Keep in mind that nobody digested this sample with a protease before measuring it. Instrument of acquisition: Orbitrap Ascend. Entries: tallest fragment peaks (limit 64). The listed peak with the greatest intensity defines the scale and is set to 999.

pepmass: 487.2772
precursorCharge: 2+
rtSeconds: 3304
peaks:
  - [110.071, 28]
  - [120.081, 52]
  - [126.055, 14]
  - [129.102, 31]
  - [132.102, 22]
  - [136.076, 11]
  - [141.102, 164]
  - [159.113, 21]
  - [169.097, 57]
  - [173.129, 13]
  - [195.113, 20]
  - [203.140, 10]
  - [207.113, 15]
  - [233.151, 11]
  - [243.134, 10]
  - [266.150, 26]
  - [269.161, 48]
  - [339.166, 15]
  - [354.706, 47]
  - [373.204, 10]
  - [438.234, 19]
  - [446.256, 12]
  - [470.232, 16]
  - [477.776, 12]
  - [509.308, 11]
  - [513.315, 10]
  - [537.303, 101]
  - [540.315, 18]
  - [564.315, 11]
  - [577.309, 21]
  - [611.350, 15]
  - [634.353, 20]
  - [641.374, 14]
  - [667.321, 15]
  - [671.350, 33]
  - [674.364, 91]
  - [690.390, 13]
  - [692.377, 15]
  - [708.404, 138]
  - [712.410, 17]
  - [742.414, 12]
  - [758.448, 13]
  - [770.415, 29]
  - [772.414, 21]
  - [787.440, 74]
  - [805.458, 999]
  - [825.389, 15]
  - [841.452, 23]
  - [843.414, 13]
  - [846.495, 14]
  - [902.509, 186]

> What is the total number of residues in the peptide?
The peptide has 10 residues.

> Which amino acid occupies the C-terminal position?
The residue is leucine or isoleucine (L/I).

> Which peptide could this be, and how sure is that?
{"APPPATAVHL": 0.99}

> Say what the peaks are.
132.102 is y1 +L | 269.161 is y2 +H | 540.315 is y5 +TAV | 611.350 is y6 +A | 708.404 is y7 +P | 354.706 is y7^2 | 805.458 is y8 +P | 902.509 is y9 +P | 169.097 is b2 +AP | 266.150 is b3 +P | 690.390 is y7-H2O | 787.440 is y8-H2O | 141.102 is a2 | 195.113 is int. PP | 438.234 is int. PPATA | 537.303 is int. PPATAV | 577.309 is int. PATAVH | 110.071 is imm H

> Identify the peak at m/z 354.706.
It is y7^2 at m/z 354.706: the last 7 residues (PATAVHL), charge 2+.

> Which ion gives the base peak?
The peak at m/z 805.458 is the ion y8, which here means the last 8 residues (PPATAVHL), charge 1+.

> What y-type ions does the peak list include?
y1, y2, y5, y6, y7, y8 and y9.

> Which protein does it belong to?
Cytokine-inducible SH2-containing protein (CISH, Q9NSE2), residues 199 to 208.